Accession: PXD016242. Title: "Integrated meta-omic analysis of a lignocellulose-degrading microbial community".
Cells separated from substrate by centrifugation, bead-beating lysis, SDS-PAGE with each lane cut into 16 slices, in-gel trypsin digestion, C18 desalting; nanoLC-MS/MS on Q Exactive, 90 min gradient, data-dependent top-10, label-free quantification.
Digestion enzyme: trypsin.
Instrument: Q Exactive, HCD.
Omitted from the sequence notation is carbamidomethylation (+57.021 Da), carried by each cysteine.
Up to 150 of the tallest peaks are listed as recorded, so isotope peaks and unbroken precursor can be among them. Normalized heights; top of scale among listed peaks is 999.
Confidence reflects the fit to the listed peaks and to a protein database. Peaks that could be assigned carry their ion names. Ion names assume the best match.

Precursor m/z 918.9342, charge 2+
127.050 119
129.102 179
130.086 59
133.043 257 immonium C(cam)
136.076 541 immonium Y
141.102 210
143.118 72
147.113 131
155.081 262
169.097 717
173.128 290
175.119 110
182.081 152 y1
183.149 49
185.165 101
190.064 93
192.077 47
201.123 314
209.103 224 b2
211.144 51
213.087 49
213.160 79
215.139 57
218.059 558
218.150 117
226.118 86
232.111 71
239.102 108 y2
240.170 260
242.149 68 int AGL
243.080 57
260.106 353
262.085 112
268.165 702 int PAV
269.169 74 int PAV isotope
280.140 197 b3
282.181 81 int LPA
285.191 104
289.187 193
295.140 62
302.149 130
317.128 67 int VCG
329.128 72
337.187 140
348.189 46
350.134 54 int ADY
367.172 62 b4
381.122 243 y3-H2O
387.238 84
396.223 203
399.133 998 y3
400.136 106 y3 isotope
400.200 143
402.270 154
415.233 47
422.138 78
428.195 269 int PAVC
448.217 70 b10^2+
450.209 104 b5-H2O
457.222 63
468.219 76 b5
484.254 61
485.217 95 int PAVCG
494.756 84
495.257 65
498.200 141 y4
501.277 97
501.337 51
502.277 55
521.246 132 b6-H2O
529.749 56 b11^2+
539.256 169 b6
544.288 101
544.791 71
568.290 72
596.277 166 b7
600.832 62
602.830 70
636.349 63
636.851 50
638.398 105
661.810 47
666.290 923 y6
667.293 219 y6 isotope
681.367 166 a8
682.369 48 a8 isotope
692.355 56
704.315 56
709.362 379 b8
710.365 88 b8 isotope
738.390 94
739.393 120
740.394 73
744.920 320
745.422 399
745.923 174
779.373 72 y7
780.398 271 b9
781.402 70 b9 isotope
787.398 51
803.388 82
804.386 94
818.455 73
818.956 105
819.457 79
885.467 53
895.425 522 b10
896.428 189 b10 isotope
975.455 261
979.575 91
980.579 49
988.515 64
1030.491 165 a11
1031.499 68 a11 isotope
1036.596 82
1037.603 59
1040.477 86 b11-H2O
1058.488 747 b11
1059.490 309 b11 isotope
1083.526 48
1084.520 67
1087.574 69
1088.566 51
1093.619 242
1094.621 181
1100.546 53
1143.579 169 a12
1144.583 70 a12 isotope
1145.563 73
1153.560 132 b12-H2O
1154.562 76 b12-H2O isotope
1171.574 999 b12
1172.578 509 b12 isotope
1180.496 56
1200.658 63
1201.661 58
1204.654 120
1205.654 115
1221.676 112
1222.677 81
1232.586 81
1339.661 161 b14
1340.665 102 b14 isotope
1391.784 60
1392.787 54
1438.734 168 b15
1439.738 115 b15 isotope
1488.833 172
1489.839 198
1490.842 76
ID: AHASTAGLADYLPAVCGY, 0.99
Modified residues: only the fixed ones; Formula: C81H121N21O26S; Error: +1.4 ppm; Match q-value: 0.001; Termini: one end was not made by the enzyme